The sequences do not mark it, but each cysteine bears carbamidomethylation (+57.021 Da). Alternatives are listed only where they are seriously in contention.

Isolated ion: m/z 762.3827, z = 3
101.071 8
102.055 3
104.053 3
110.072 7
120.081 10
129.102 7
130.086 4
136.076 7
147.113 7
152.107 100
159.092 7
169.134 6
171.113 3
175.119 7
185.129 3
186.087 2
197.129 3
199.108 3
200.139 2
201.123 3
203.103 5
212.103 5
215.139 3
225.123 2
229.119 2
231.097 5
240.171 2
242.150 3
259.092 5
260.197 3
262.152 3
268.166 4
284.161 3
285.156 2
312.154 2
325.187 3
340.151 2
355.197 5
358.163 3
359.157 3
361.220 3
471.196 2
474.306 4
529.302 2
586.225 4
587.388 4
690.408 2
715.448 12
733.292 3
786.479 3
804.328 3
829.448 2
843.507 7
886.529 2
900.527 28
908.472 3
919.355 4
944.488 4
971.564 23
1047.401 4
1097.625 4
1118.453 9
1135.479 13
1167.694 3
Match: FDAHDFADQAK(cr)AGGAGALLVSR (prob. 0.90)
Elemental formula: C101H153N29O32; Precursor error: +1.1 ppm; Backbone bonds with an ion: 17 of 21; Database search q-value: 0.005; Species: Escherichia coli; Measured neutral mass: 2284.126 Da; Residues whose order the peaks leave open: F1-H4, G16-A17
What each peak is:
101.071 8 imm Q
102.055 3 none
104.053 3 none
110.072 7 imm H
120.081 10 imm F
129.102 7 none
130.086 4 none
136.076 7 none
147.113 7 none
152.107 100 none
159.092 7 none
169.134 6 none
171.113 3 none
175.119 7 y1
185.129 3 none
186.087 2 int(AGG)
197.129 3 none
199.108 3 none
200.139 2 none
201.123 3 none
203.103 5 none
212.103 5 none
215.139 3 none
225.123 2 none
229.119 2 none
231.097 5 none
240.171 2 none
242.150 3 int(GAL)
259.092 5 none
260.197 3 none
262.152 3 y2
268.166 4 none
284.161 3 none
285.156 2 none
312.154 2 none
325.187 3 int(K(cr)AG)
340.151 2 none
355.197 5 none
358.163 3 none
359.157 3 none
361.220 3 y3
471.196 2 b4
474.306 4 y4
529.302 2 none
586.225 4 b5
587.388 4 y5
690.408 2 none
715.448 12 y7
733.292 3 b6
786.479 3 y8
804.328 3 b7
829.448 2 none
843.507 7 y9
886.529 2 none
900.527 28 y10
908.472 3 none
919.355 4 b8
944.488 4 none
971.564 23 y11
1047.401 4 b9
1097.625 4 none
1118.453 9 b10
1135.479 13 none
1167.694 3 y12

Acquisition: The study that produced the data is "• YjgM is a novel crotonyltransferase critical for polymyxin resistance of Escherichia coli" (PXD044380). The sample was taken from Escherichia coli. Experimental condition: material: whole-cell protein; genotype: wild type; extract: crotonyl-lysine peptide enrichment. The proteins were cleaved with trypsin. The peptide ions were fragmented by HCD; the mass spectrometer was Q Exactive.